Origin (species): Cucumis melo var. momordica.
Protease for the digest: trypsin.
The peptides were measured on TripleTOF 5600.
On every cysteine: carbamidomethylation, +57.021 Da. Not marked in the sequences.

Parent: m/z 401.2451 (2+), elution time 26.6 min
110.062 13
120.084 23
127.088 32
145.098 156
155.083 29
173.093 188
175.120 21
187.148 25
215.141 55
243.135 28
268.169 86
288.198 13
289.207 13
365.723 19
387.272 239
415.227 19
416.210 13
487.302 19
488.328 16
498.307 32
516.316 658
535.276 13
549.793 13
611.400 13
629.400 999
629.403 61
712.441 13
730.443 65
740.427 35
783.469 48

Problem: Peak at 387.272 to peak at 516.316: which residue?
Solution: That is a gap of 129.044, so it matches glutamate (E) (residue mass 129.043).

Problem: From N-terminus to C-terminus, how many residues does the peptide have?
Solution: Number of residues: 7.

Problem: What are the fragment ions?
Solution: {"y1+ +R": 175.120, "y2+ +L": 288.198, "y3+ +V": 387.272, "y4+ +E": 516.316, "y5+ +L": 629.400, "y6+ +T": 730.443, "y6++": 365.723, "b2+ +AT": 173.093, "b4+ +LE": 415.227, "y4-H2O+": 498.307, "y6-H2O+": 712.441, "b2-H2O+": 155.083, "b3-H2O+": 268.169, "a2+": 145.098, "internal-TL": 215.141, "internal-LE": 243.135}

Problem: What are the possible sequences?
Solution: ATLEVLR, probability 0.99